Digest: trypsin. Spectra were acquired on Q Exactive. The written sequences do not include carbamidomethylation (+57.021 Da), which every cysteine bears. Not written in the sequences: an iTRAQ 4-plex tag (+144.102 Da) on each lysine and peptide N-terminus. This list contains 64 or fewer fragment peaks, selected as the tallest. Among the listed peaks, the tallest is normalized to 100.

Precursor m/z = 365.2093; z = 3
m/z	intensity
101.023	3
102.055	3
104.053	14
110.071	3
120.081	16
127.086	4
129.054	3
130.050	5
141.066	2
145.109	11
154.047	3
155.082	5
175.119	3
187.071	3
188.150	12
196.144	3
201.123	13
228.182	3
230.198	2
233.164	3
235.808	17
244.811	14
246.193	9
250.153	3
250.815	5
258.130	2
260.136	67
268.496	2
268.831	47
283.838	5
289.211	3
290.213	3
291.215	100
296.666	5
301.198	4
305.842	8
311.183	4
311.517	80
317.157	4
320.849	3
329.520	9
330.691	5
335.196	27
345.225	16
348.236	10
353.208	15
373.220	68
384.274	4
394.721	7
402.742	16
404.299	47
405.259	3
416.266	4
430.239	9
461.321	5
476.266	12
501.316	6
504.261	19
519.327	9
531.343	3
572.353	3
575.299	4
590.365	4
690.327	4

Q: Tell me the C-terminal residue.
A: Lysine [K].

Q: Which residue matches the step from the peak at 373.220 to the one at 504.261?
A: The observed gap, 131.041, agrees with the residue mass of methionine (M), 131.040.

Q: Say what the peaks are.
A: 291.215: y1; 373.220: b2; 260.136: b1; 404.299: y2; 504.261: b3; 345.225: a2; 104.053: Imm-M; 476.266: a3; 145.109: whole tag; 519.327: y3; 501.316: y3-18; 690.327: b5; 575.299: b4; 590.365: y4; 187.071: int AD; 572.353: y4-18

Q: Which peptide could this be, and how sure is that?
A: DLMADLK
Match probability: 99%
Not ruled out: none

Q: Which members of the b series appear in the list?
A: b1, b2, b3, b4 and b5.

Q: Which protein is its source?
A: Annexin A6 (Anxa6, P14824), residues 412 to 418; it is shared, with other genes numbering 1.